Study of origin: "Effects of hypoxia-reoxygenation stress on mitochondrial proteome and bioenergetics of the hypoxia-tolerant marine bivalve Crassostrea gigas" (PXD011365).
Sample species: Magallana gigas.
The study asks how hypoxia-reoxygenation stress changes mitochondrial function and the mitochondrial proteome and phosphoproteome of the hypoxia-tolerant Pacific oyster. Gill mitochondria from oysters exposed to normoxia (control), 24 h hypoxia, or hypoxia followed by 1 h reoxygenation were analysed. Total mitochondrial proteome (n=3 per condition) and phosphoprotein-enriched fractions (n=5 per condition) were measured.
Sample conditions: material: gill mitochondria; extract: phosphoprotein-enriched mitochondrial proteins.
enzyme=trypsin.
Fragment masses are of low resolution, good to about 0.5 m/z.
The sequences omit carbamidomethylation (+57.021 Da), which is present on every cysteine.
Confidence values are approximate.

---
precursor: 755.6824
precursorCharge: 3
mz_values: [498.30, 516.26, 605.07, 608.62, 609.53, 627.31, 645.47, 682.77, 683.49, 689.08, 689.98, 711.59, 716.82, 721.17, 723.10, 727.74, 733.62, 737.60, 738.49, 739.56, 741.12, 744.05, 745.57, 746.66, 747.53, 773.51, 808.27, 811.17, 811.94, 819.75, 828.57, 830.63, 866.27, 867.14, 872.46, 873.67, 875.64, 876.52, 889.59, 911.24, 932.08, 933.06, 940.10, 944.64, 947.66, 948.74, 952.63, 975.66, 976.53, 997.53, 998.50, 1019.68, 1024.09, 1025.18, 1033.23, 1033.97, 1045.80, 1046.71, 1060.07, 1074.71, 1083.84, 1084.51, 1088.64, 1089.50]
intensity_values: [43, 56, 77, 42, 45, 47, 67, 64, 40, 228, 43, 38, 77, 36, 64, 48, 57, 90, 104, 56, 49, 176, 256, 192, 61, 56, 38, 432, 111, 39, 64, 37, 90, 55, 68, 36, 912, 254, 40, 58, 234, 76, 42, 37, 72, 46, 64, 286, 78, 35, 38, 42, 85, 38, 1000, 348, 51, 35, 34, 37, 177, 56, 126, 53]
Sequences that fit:
1. VTDSLEMICNMVVDTCLHK, 0.99
Modified residues: only the fixed ones
Formula: C93H157N25O32S4
Theoretical neutral mass: 2264.0309 Da
Residues whose order the peaks leave open: I8-V12, D14-K19
Assignments: y11^2 or y17^3 (689.08) | y12^2 (745.57) | y6 (773.51) | y13^2 (811.17) | y7 (872.46) | y14^2 (875.64) | y15^2 (932.08) | y16^2 (975.66) | y17-H2O^2 (1024.09) | y17^2 (1033.23) | y18^2 (1083.84)